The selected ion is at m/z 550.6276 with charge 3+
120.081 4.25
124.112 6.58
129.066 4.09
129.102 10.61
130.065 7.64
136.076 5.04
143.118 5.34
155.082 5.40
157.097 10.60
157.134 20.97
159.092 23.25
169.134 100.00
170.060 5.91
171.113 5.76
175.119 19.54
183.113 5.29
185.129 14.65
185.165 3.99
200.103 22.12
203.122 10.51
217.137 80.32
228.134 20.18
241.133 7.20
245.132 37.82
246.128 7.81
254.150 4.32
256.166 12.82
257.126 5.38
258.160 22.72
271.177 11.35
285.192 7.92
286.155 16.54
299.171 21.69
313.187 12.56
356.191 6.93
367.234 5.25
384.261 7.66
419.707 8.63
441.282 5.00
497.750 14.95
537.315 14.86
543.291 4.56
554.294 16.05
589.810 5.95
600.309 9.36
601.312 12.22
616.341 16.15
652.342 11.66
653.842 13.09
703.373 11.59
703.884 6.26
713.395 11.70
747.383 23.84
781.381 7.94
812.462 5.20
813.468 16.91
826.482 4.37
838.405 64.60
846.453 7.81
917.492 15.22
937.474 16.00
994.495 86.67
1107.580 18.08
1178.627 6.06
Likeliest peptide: LMVGAAIGVGEDAYKR
ID confidence: very strong
Mods: none
Calculated mass: 1648.8607 Da
Mass error: +0.2 ppm
Explained intensity: 61%
Cleavages seen: 11 of 15
Protein match: Inosine-5'-monophosphate dehydrogenase (guaB, Q0RRL5)
Location: 227-242
Taxon: Frankia alni
Measured neutral mass: 1648.861 Da
Residues whose order the peaks leave open: L1-M2, G4-A5, A13-K15
Peaks accounted for:
129.066 → internal GA
129.102 → internal VG-CO
136.076 → Y immonium
143.118 → internal IG-CO
157.097 → internal VG
157.134 → internal AI-CO
171.113 → internal IG
175.119 → y1
185.129 → internal AI
200.103 → internal GAA
217.137 → a2
228.134 → internal VGA
245.132 → b2
256.166 → internal AAI
299.171 → internal VGAA
313.187 → internal GAAI
419.707 → y7++
497.750 → y9++
537.315 → y4
543.291 → b6
554.294 → y10++
589.810 → y11++
652.342 → y5
653.842 → y13++
703.373 → y14++
713.395 → b8
781.381 → y6
812.462 → b9
838.405 → y7
937.474 → y8
994.495 → y9
1107.580 → y10
1178.627 → y11

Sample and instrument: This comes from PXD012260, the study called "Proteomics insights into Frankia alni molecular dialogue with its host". In terms of species, the sample is from Frankia alni ACN14a. Conditions of this sample: strain: ACN14a. Proteolytic enzyme: trypsin. MS/MS acquired on Q Exactive.